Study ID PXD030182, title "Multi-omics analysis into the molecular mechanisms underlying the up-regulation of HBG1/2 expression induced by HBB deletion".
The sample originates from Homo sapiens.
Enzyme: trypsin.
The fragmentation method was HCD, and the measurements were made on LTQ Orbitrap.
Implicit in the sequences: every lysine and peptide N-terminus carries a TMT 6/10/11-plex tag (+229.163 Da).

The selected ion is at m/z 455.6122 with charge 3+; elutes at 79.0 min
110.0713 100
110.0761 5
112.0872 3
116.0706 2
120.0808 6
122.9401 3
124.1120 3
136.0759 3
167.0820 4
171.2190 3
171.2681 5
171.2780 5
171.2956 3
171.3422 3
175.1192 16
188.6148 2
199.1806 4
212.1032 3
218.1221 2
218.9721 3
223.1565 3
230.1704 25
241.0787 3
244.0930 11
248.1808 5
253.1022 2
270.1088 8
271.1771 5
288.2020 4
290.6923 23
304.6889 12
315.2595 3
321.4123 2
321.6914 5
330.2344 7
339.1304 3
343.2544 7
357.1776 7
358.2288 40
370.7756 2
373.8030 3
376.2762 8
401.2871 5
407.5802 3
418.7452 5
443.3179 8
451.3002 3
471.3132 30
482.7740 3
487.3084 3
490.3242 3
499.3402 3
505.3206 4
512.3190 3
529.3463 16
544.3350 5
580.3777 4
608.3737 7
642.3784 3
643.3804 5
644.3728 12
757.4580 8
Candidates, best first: {"QLHLN(deam)QLIR": "99%"}
Molecular formula: C58[13C]4H106N17[15N]O16 | Calculated mass: 1363.8139 Da | Mass error: +0.7 ppm | Bond coverage: 8 of 8 | Source protein: DNA replication licensing factor MCM2 (MCM2, P49736) | Position in protein: 299-307 | Residues whose order the peaks leave open: none
Fragment annotation: 175.1192 is y(1) +R | 288.2020 is y(2) +I | 401.2871 is y(3) +L | 529.3463 is y(4) +Q | 644.3728 is y(5) +N(deam) | 757.4580 is y(6) +L | 358.2288 is b(1) +Q | 471.3132 is b(2) +L | 608.3737 is b(3) +H | 304.6889 is b(3)++ | 418.7452 is b(5)++ +LN(deam) | 482.7740 is b(6)++ +Q | 271.1771 is y(2)-NH3 | 512.3190 is y(4)-NH3 | 330.2344 is a(1) | 443.3179 is a(2) | 580.3777 is a(3) | 244.0930 is internal N(deam)Q | 357.1776 is internal LN(deam)Q | 110.0713 is Imm-H | 112.0872 is Imm-R-NH3 | 230.1704 is cleaved tag